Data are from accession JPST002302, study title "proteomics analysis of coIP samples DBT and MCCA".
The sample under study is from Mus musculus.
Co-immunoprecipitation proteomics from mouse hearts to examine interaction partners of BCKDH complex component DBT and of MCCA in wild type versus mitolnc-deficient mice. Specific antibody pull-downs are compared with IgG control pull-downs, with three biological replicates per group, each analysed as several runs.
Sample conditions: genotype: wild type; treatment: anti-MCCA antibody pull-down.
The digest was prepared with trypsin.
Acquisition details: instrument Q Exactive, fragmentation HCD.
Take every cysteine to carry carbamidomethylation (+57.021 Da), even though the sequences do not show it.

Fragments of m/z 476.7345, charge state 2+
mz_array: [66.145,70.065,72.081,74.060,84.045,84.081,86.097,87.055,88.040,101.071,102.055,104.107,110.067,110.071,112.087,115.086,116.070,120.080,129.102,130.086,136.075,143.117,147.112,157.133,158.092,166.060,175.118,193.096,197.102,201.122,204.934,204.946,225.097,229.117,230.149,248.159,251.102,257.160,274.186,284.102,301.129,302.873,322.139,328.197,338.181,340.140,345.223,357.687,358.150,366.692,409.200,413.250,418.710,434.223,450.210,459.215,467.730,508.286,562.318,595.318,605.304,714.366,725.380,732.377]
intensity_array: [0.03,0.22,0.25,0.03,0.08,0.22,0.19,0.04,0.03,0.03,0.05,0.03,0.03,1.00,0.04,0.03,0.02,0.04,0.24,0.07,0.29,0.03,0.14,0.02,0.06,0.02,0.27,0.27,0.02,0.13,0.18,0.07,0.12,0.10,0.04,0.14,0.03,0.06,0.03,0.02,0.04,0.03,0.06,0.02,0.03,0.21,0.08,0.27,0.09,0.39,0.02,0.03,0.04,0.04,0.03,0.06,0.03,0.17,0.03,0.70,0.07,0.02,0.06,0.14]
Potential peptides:
1. GYHSYAVR (99%)
PTMs: none | Chemical formula: C43H61N13O12 | Monoisotopic mass: 951.4563 Da | Share of listed intensity explained: 60% | Organism: Mus musculus | Residues whose order the peaks leave open: G1-Y2
Fragment matches: 72.08 (immonium V); 110.07 (immonium H); 112.09 (immonium R-NH3); 136.08 (immonium Y); 158.09 (y(1)-NH3); 175.12 (y(1)); 193.10 (a(2)); 197.10 (HS-CO internal); 225.10 (HS internal); 251.10 (SY internal); 257.16 (y(2)-NH3); 274.19 (y(2)); 301.13 (YH internal); 322.14 (SYA internal); 328.20 (y(3)-NH3); 345.22 (y(3)); 357.69 (y(6)-H2O++); 358.15 (b(3)); 366.69 (y(6)++); 467.73 (precursor-H2O++); 508.29 (y(4)); 595.32 (y(5)); 714.37 (y(6)-H2O); 732.38 (y(6))